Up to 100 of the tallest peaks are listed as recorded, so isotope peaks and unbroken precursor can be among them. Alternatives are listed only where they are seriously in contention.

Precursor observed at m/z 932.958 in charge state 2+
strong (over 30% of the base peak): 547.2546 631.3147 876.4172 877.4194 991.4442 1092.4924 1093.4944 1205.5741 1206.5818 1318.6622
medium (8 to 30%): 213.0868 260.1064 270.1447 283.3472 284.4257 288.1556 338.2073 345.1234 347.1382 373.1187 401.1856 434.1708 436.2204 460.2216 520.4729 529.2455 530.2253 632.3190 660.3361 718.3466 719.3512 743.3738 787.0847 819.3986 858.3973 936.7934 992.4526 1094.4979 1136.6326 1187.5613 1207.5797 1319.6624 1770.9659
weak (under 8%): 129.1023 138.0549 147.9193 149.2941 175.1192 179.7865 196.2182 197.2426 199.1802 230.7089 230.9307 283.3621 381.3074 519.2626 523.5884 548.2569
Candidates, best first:
1. ISSMQILTDGTSPGGGTSR - 0.99
Chemical formula: C75H129N23O30S; Calculated mass: 1863.8996 Da; Matched intensity: 81%; Cleavages seen: 10 of 18; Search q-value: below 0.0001; Protein: Zinc finger FYVE-type containing 21 (zfyve21, A0A8P4KCZ6); Position in protein: 158-176; Residues the ladder does not order: I1-S3, M4-Q5, P13-S18
Peak identities:
175.12,y1
631.31,y7
718.35,y8
819.40,y9
876.42,y10
991.44,y11
1092.49,y12
1205.57,y13
1318.66,y14
288.16,b3
547.25,b5
660.34,b6
1187.56,y13-H2O
270.14,b3-H2O
401.19,b4-H2O
529.25,b5-H2O
530.23,b5-NH3
519.26,a5
260.11,internal MQ
347.14,internal SMQ
434.17,internal SSMQ
460.22,internal SMQI
548.26,b5 iso1
632.32,y7 iso1
719.35,y8 iso1
877.42,y10 iso1
992.45,y11 iso1
1093.49,y12 iso1
1094.50,y12 iso2
1206.58,y13 iso1
1207.58,y13 iso2
1319.66,y14 iso1

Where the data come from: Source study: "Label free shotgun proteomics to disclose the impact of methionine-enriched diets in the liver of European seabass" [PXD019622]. Biological source: Dicentrarchus labrax. Proteins were cut into peptides with trypsin. The measurements were made on Q Exactive.